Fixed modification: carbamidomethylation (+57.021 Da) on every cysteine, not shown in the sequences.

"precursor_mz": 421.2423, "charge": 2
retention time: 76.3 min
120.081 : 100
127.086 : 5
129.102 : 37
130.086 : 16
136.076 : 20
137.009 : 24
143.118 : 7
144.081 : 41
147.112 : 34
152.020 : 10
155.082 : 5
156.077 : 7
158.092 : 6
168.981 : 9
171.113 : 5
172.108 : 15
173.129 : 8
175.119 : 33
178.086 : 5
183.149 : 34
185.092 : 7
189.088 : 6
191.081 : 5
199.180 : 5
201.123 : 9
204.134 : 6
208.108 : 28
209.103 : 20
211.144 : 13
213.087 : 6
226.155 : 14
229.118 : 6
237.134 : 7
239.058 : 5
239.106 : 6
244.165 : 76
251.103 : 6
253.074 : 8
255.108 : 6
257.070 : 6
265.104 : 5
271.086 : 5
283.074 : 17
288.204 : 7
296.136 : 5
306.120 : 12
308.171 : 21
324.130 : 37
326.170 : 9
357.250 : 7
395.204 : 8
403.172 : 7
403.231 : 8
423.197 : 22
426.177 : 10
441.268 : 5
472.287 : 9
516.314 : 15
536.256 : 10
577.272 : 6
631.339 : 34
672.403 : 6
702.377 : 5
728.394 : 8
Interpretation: [+26.0157]-LADLVER (confidence 0.85)
Modified residues: an acetaldehyde adduct on the N-terminus
Monoisotopic mass: 840.4705 Da
Matched intensity: 17%
Bond coverage: 5 of 6
Precursor neutral mass: 840.470 Da
Order taken from the database: V5-E6
Ions assigned:
mz,ion
158.09,y1-NH3
175.12,y1
183.15,a2
211.14,b2
326.17,b3
403.23,y3
516.31,y4
631.34,y5
702.38,y6

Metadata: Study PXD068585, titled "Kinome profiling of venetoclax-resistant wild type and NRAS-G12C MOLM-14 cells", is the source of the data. The sample was prepared from Homo sapiens. Sample details: strain: MOLM-14; material: cells; genotype: NRAS G12C; extract: multiplexed kinase inhibitor bead enrichment. Protease used: trypsin. Instrument and fragmentation method: Q Exactive HF, HCD.